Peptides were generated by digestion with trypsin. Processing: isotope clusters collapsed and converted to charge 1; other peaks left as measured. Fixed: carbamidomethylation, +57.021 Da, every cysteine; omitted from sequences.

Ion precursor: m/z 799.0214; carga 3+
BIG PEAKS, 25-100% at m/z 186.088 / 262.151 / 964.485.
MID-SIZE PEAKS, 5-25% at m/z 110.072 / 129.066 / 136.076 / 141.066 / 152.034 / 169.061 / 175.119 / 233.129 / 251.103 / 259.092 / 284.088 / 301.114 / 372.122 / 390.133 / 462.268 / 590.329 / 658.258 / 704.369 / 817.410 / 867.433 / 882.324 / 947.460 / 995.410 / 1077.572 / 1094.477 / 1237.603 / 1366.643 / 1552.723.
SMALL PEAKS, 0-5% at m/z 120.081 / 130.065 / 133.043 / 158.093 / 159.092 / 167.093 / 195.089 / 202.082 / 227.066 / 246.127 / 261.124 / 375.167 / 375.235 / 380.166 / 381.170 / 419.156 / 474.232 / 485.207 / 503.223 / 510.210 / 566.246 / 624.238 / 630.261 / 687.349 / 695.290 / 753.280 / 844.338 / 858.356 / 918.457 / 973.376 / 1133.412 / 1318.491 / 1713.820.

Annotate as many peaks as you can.
H immonium = 110.072; C(cam) immonium = 133.043; Y immonium = 136.076; a(2) = 158.093; W immonium = 159.092; int(GH-CO) = 167.093; b(2)-NH3 = 169.061; y(1) = 175.119; b(2) = 186.088; int(GH) = 195.089; int(PY-CO) = 233.129; int(PY) = 261.124; b(3)-NH3 = 284.088; b(3) = 301.114; int(PYN) = 375.167; y(3) = 375.235; int(GQGH) = 380.166; int(GHW) = 381.170; y(4) = 462.268; y(8)-NH3²⁺ = 474.232; int(PYNQ) = 503.223; int(GHWE) = 510.210; y(5) = 590.329; y(6)-NH3 = 687.349; y(6) = 704.369; y(7) = 867.433; y(8)-NH3 = 947.460; y(8) = 964.485; y(9) = 1077.572; y(10) = 1237.603; b(11) = 1318.491; y(11) = 1366.643; y(12) = 1552.723

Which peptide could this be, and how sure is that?
- GQDYGQGHWECLPYNQSSLR (0.99)

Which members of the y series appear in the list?
y1, y3, y4, y5, y6, y7, y8, y9, y10, y11 and y12.

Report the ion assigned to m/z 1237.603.
Peak at m/z 1237.603, assigned y(10): the last 10 residues (CLPYNQSSLR), charge 1+.

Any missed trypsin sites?
No site was missed.

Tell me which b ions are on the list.
b2, b3 and b11.